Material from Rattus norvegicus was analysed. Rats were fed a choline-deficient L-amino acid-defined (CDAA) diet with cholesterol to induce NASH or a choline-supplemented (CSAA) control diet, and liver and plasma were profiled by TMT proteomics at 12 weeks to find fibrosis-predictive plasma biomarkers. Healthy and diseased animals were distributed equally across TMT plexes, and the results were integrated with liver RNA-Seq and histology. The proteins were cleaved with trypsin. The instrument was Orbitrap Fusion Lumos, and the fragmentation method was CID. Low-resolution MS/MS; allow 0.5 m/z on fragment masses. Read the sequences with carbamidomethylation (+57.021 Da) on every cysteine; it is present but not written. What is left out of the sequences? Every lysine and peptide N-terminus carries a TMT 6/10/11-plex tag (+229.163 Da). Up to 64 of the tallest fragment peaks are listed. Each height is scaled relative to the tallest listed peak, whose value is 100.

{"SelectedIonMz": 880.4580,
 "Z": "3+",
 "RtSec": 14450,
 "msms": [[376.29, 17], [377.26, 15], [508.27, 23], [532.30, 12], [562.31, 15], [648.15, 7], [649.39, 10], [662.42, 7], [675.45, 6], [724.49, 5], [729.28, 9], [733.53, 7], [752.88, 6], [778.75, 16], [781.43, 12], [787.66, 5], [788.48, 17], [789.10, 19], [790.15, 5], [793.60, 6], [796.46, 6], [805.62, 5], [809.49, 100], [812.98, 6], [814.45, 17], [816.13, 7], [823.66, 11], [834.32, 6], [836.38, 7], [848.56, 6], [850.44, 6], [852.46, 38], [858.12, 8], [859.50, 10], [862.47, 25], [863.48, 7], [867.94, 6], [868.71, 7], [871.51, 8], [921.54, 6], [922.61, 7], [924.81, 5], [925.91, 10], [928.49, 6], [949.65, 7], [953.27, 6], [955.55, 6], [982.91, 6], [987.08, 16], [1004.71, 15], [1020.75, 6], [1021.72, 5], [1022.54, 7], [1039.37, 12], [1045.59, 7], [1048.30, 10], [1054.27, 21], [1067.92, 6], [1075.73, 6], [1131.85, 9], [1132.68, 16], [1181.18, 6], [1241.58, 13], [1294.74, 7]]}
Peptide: SVTEFQPLYYVAESFSDAK (highly likely, 90%)
Modifications: only the fixed ones
Chemical formula: C117[13C]8H185N23[15N]2O37
Calculated mass: 2638.3572 Da
Precursor mass error: -1.9 ppm
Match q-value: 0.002
Source protein: Phenylalanine-4-hydroxylase (Pah, P04176)
Cleavage: one end was not made by the enzyme
Peak annotations: y1 376.29, y3 562.31, y4 649.39, y5 796.46, b5 793.60, b6 921.54, b9 1294.74, b10++ 729.28, b11++ 778.75, b12++ 814.45, b14++ 922.61, b16++ 1039.37, b18++ 1132.68, b15-H2O++ 987.08